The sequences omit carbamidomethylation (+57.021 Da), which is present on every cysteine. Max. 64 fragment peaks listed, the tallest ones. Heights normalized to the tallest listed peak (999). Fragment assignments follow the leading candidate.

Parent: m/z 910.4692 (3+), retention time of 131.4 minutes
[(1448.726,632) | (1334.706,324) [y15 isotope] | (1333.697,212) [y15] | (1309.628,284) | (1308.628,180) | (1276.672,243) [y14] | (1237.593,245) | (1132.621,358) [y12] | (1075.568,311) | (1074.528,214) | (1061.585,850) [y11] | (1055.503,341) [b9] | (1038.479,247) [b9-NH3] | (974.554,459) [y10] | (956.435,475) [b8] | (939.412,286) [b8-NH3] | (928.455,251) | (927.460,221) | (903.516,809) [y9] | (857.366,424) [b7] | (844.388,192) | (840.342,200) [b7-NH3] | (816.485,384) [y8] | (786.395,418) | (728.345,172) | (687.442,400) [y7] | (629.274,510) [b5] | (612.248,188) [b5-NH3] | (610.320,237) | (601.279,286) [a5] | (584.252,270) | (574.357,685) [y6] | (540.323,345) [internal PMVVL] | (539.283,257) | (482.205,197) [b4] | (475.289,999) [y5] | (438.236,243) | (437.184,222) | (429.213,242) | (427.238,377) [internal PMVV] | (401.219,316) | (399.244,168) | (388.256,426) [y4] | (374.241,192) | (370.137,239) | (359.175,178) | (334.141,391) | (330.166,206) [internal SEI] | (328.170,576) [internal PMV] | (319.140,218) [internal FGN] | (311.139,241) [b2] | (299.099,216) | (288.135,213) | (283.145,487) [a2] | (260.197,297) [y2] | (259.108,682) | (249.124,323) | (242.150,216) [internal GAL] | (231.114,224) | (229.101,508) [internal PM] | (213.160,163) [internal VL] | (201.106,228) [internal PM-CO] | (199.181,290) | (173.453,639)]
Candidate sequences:
#1 YFGNFPMVVLINGGSASASEIVSGALK with an M+1 precursor, probable, 90%
Mods: none
Formula: C124H194N30O37S
Calculated mass: 2727.3942 Da
Intensity explained: 60%
Neutral mass: 2728.386 Da (M+1 peak)

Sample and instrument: Origin (species): Fusobacterium nucleatum subsp. nucleatum ATCC 23726. Recorded for this sample: strain: ATCC 23726; material: cells; genome: NZ_CP028109.1. The digest was prepared with trypsin. The fragmentation method was HCD, and the measurements were made on Orbitrap Fusion.